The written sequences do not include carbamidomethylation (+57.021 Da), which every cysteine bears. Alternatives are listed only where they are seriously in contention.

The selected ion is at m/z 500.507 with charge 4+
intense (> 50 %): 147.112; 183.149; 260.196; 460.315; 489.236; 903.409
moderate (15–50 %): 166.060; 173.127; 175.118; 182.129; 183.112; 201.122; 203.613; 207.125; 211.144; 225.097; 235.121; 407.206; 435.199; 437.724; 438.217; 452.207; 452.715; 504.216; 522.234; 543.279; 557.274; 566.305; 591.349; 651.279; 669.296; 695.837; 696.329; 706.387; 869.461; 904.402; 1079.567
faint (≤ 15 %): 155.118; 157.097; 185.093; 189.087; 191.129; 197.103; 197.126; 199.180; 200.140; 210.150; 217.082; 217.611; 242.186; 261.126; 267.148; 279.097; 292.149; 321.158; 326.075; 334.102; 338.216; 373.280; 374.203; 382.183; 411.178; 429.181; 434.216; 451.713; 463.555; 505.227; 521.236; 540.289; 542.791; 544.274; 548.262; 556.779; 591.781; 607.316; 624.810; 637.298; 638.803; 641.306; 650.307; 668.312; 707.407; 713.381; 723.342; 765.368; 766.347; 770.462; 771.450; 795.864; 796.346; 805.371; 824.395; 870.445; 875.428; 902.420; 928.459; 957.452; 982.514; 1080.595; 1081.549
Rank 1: QVSHSFPHPLYDMSLLK
Confidence: near certain
Formula: C92H139N23O25S | Backbone bonds with an ion: 9 of 16 | Protein match: Prostate-specific antigen (KLK3, P07288) | Termini: one end was not made by the enzyme
Fragment assignments:
147.112  y1
260.196  y2
373.280  y3
460.315  y4
591.349  y5
706.387  y6
869.461  y7
982.514  y8
1079.567  y9
540.289  y9++
242.186  y2-H2O
434.216  b4-H2O
435.199  b4-NH3
217.611  b4-H2O++
522.234  b5-NH3
261.126  b5-H2O++
668.312  b6-H2O
669.296  b6-NH3
765.368  b7-H2O
766.347  b7-NH3
902.420  b8-H2O
903.409  b8-NH3
451.713  b8-H2O++
452.207  b8-NH3++
556.779  b10-H2O++
557.274  b10-NH3++
638.803  b11-NH3++
695.837  b12-H2O++
696.329  b12-NH3++
805.371  b14-NH3++
200.140  a2
173.127  internal SL-CO
183.112  internal SL-H2O
183.149  internal PL-CO
197.103  internal SH-CO
201.122  internal SL
211.144  internal PL
225.097  internal SH
279.097  internal YD
382.183  internal FPH
489.236  internal PLYD
723.342  internal PHPLYD

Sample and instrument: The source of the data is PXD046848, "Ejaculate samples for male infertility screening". Biological source: Homo sapiens. Sample conditions: material: seminal plasma; clinical group: healthy normozoospermic fertile. The digestion used trypsin. The peptides were measured on Q Exactive HF.